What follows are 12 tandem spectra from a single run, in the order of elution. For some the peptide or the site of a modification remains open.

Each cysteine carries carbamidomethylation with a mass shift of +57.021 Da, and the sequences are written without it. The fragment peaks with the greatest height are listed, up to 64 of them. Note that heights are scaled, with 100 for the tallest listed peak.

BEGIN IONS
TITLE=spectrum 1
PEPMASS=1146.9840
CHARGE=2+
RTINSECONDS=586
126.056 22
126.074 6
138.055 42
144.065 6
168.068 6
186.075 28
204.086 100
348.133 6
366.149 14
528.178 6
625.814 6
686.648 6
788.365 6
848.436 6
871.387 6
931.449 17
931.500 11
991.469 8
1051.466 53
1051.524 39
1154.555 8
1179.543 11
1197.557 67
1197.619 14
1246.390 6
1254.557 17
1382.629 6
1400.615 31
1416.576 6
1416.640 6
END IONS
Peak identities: none
Best match: no confident match
Observed mass: 2291.953 Da

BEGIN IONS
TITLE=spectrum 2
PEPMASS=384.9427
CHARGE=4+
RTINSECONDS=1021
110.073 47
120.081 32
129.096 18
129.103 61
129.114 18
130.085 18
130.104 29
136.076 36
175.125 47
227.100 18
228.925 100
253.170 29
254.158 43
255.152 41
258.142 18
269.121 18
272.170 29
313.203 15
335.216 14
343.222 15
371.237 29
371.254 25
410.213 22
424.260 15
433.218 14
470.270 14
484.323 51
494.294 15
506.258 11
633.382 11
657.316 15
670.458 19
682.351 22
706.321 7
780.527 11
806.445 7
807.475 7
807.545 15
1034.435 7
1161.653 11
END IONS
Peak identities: none
Best match: not identified
Observed mass: 1535.742 Da

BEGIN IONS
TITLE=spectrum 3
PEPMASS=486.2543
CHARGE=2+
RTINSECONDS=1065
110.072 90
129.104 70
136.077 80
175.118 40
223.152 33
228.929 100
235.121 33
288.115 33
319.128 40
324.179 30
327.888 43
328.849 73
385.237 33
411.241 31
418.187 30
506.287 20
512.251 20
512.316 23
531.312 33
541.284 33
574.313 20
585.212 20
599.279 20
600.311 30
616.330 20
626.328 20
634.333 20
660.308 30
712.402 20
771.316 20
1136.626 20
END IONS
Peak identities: none
Best match: none found
Observed mass: 970.494 Da

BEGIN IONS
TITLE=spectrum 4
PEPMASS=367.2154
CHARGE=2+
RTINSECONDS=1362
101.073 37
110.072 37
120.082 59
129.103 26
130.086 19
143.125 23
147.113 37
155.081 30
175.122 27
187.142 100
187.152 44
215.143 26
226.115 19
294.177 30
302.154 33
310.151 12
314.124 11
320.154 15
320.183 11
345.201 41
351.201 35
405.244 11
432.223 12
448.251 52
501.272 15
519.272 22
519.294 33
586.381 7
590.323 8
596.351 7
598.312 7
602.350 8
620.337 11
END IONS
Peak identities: 187.142 a_2+ | 120.082 imm. F | 448.251 y_4+ | 147.113 y_1+ | 351.201 y_3+ | 519.294 y_5+ | 294.177 y_2+ | 155.081 internal PG | 129.103 y_1-H2O+ | 215.143 b_2+ | 130.086 y_1-NH3+
Best match: TIAPGFK
P(correct): 0.85
Precursor mass error: -1.1 ppm; Explained intensity: 51%; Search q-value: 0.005; Species: Mus musculus; Observed mass: 732.416 Da

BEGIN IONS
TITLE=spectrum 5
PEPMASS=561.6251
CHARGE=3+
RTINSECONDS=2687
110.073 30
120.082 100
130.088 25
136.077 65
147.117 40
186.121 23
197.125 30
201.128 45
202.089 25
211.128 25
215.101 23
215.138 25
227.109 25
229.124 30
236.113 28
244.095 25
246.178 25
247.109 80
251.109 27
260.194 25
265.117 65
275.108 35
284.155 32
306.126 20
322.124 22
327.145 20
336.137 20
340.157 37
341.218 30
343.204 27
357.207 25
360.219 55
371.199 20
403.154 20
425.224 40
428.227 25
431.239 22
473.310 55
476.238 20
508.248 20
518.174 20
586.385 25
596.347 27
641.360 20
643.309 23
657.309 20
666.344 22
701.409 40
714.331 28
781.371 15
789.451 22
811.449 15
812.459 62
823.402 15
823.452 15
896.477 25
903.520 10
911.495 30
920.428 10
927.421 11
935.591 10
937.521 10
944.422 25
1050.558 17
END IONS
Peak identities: none
Best match: not identified
Observed mass: 1681.853 Da

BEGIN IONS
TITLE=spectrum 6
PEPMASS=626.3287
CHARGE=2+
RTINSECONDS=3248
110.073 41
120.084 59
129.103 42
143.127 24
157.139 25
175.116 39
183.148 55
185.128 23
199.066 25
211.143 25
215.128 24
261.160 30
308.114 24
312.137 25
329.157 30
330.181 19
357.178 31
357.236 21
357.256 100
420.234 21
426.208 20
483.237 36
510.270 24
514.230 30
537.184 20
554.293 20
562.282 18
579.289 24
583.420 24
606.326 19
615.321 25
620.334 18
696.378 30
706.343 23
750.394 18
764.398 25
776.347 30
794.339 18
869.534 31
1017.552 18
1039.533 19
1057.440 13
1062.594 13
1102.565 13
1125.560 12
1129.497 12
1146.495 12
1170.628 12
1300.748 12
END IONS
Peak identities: none
Best match: unidentified
Observed mass: 1250.643 Da

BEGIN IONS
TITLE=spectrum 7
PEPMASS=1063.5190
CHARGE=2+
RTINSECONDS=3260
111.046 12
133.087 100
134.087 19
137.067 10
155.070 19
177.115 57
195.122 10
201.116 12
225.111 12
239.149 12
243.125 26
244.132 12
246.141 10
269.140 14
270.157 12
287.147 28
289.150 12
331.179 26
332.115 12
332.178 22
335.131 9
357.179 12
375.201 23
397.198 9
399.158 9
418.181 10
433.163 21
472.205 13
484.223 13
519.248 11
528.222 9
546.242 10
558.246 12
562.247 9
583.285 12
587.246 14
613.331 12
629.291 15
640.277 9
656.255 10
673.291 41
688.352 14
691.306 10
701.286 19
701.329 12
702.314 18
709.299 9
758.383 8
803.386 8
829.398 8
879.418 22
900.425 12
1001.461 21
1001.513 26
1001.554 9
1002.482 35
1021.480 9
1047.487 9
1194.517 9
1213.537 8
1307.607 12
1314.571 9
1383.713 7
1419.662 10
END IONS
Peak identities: none
Best match: unidentified
Observed mass: 2125.023 Da

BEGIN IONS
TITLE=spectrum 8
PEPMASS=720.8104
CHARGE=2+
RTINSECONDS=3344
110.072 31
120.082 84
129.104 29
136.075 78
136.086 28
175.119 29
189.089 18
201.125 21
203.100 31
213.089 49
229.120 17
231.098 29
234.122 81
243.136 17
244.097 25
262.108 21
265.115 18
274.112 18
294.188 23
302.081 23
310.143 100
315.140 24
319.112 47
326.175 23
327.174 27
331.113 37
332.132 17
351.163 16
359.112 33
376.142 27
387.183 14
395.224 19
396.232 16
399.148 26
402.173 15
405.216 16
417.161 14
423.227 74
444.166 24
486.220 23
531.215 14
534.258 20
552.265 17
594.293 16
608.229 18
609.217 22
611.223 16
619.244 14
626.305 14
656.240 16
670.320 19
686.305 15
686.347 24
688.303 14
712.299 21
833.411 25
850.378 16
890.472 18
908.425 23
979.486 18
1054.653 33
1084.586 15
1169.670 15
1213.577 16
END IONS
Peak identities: none
Best match: not identified
Observed mass: 1439.606 Da

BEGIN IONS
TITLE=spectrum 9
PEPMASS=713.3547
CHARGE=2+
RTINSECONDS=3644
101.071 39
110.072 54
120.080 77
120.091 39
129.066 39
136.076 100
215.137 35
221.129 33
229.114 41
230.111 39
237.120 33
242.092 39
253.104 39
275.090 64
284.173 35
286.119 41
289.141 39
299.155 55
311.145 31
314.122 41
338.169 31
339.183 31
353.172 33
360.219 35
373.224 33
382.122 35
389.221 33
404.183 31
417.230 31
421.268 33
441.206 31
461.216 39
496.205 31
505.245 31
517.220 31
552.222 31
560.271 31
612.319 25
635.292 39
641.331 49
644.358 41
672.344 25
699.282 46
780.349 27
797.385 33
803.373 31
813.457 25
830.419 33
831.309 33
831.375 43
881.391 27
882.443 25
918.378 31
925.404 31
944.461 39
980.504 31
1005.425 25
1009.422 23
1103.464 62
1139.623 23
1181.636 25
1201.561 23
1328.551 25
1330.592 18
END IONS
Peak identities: none
Best match: no confident match
Observed mass: 1424.695 Da

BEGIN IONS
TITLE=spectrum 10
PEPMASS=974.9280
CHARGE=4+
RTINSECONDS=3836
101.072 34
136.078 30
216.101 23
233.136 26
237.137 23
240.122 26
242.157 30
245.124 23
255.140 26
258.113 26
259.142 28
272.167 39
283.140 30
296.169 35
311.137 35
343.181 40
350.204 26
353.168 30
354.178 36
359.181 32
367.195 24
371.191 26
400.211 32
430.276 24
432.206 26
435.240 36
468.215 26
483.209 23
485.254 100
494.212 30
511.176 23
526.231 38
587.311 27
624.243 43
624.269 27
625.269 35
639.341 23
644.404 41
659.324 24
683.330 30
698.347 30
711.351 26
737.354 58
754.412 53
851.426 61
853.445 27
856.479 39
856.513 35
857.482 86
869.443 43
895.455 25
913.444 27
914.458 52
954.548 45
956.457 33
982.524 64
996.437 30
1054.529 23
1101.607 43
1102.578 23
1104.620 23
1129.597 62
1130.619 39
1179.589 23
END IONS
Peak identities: none
Best match: unknown
Observed mass: 3895.683 Da

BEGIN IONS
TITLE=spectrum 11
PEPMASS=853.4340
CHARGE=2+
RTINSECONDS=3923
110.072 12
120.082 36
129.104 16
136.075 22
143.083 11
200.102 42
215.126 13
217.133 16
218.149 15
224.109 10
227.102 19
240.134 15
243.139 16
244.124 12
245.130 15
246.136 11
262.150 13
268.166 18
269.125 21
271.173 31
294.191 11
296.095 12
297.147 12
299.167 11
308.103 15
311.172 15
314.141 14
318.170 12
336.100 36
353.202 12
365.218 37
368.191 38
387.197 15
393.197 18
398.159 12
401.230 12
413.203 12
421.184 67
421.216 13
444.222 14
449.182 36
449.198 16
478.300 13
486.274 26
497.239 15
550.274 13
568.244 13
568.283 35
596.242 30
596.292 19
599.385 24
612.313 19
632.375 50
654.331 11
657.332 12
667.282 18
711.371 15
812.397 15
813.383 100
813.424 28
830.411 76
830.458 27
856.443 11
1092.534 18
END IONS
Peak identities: 365.218 y_3+ | 120.082 imm. F | 568.283 b_5+ | 497.239 b_4+ | 812.397 b_7+ | 218.149 y_2+ | 478.300 y_4+ | 550.274 b_5-H2O+
Best match: NRPEAFPTAEDIFAK
P(correct): 0.45
Observed mass: 1704.853 Da

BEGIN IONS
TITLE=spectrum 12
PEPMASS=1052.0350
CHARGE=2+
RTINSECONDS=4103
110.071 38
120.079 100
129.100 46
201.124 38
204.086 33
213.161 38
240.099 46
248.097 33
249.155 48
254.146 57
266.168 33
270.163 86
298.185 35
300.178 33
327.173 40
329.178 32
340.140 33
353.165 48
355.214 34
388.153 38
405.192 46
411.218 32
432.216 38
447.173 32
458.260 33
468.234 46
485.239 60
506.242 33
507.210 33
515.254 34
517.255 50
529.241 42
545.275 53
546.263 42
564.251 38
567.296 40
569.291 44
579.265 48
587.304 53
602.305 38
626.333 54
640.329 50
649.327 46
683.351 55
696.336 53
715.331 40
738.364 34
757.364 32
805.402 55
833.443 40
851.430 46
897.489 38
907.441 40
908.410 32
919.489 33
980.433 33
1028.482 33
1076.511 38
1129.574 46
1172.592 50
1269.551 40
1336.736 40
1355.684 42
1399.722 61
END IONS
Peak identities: none
Best match: not identified
Observed mass: 2102.055 Da

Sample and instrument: Sample species: Mus musculus. The sample: material: testis; genotype: PRSS37-EGFP knock-in heterozygous; extract: anti-GFP immunoprecipitation. Proteolysis was carried out with trypsin. Analysis was carried out on TripleTOF 5600.